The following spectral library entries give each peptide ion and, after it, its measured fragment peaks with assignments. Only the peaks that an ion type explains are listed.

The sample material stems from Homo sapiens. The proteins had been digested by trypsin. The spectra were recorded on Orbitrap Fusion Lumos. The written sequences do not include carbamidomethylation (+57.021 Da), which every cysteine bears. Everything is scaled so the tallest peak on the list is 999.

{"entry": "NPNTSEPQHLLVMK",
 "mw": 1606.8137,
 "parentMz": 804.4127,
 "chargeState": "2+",
 "mzs": [147.113, 184.109, 195.077, 212.103, 216.099, 278.155, 309.121, 313.153, 377.224, 410.173, 427.194, 476.267, 490.310, 559.772, 589.352, 603.397, 625.265, 688.421, 738.892, 740.458, 747.402, 795.914, 965.571, 1094.621, 1118.544, 1181.651, 1231.626, 1282.700, 1379.735, 1396.744],
 "intensities": [247, 191, 244, 577, 101, 552, 205, 125, 244, 144, 100, 161, 262, 128, 240, 154, 99, 254, 133, 183, 294, 216, 999, 162, 113, 398, 129, 395, 97, 200],
 "ann": ["y1", "a2", "b2-NH3", "b2", "int NT", "y2", "b3-NH3", "int PNT", "y3", "b4-NH3", "b4", "int PQHL", "y4", "b10++", "int PQHLL", "y5", "b6-H2O", "int PQHLLV", "y13-NH3++", "y6", "y13++", "precursor-NH3++", "y8", "y9", "b10", "y10", "b11", "y11", "y12-NH3", "y12"]}
Estimated confidence: 99%

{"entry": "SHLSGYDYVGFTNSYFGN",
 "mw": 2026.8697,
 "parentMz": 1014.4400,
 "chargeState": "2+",
 "mzs": [173.054, 205.097, 225.098, 337.148, 338.184, 645.293, 760.332, 923.402, 1022.461, 1079.482, 1226.570],
 "intensities": [494, 385, 739, 749, 524, 531, 615, 796, 999, 528, 895],
 "ann": ["y2-NH3", "int GF", "b2", "y3", "b3", "b6", "b7", "b8", "b9", "b10", "b11"]}
Estimated confidence: 99%

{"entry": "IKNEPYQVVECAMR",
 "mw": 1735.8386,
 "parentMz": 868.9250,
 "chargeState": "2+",
 "mzs": [175.119, 242.185, 765.346, 812.398, 860.422, 864.421, 992.465, 1155.546, 1252.589, 1381.642, 1495.685],
 "intensities": [185, 120, 196, 126, 105, 176, 124, 134, 999, 202, 351],
 "ann": ["y1", "b2", "y6", "y13++", "precursor-NH3++", "y7", "y8", "y9", "y10", "y11", "y12"]}
Estimated confidence: 99%